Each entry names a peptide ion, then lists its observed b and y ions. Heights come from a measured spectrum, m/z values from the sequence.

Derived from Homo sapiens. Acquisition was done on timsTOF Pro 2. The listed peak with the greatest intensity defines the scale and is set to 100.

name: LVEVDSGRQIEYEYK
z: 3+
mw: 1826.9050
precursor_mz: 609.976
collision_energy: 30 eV
mz_array: [694.328, 342.202, 439.219, 808.384, 1272.622, 310.176, 743.862, 593.299, 1185.590, 857.918, 492.759, 984.511, 636.815, 972.467, 602.282, 695.354, 731.325, 1387.649]
intensity_array: [100, 97, 91, 78, 71, 69, 59, 58, 51, 44, 40, 31, 29, 29, 18, 15, 14, 14]
label: ["y11++", "b3", "y3", "y13++", "y10", "y2", "y12++", "y9++", "y9", "y14++", "b9++", "b9", "y10++", "y7", "y4", "b12++", "y5", "y11"]

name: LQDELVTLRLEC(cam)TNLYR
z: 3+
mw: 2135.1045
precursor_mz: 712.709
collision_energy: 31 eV
mz_array: [947.988, 669.353, 769.411, 534.806, 612.811, 719.877, 1012.018, 242.150, 825.953, 955.430, 826.388, 486.219, 698.372, 1068.514, 599.304]
intensity_array: [100, 59, 52, 37, 36, 35, 34, 33, 28, 27, 25, 19, 17, 7, 6]
label: ["y15++", "y10++", "y12++", "b9++", "y9++", "y11++", "y16++", "b2", "y13++", "y7", "y6", "b4", "b6", "y8", "b5"]

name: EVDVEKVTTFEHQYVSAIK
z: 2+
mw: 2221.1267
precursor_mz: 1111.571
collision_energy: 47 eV
mz_array: [418.266, 572.256, 1522.790, 344.145, 945.515, 1423.722, 1650.885, 1322.674]
intensity_array: [100, 92, 24, 22, 20, 20, 19, 17]
label: ["y4", "b5", "y13", "b3", "y8", "y12", "y14", "y11"]